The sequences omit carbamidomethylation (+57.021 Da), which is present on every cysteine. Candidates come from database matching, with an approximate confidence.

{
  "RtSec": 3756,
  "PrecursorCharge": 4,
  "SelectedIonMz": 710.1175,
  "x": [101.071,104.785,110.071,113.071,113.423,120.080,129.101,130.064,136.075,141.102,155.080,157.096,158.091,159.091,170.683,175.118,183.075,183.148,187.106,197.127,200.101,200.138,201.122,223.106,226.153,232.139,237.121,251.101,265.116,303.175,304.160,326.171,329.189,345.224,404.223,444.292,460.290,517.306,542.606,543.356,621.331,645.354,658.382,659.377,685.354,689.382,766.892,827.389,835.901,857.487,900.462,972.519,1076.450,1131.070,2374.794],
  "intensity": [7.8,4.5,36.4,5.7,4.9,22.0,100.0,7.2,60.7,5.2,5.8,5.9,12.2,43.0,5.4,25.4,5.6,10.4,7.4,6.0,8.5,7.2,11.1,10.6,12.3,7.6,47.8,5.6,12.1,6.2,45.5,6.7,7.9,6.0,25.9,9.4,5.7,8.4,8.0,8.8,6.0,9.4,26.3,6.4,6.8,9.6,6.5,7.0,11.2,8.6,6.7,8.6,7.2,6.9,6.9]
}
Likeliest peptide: TYSPKPGDVTRQWHVIDAQDVVLGR
Reliability: 90%
Monoisotopic mass: 2836.4620 Da; Intensity explained: 50%; Cleavages seen: 11 of 24; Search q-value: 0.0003; Residues whose order the peaks leave open: T1-Y2, S3-K5, P6-H14, V15-I16, A18-Q19
Fragment ions:
- immonium Y, 136.075
- a2, 237.121
- immonium W, 159.091
- immonium H, 110.071
- y6, 658.382
- y1, 175.118
- internal PK, 226.153
- y1-NH3, 158.091
- b2, 265.116
- internal VT, 201.122
- internal YS-CO, 223.106
- y4, 444.292
- y5, 543.356
- y9, 972.519
- y8, 857.487
- internal AQ, 200.101
- immonium Q, 101.071
- y2, 232.139
- b14 2+, 827.389
- y20 2+, 1131.070
- y3, 345.224
- internal PG, 155.080
- internal YS, 251.101

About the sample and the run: Sampled organism(s): Streptomyces coelicolor A3(2). YEME cultures treated with 0.25 µg/ml tetracycline for 2 h; 70S ribosomes purified by sucrose gradient, urea denatured, reduced, alkylated, trypsin digested, C18 cleaned; nanoLC C18 100 min gradient, Q Exactive HCD, label-free quantification in MaxQuant. Recorded for this sample: strain: A3(2); material: 70S ribosome fraction; genotype: wild type; treatment: untreated. Digestion was done with trypsin. The instrument was Q Exactive, and the fragmentation method was HCD.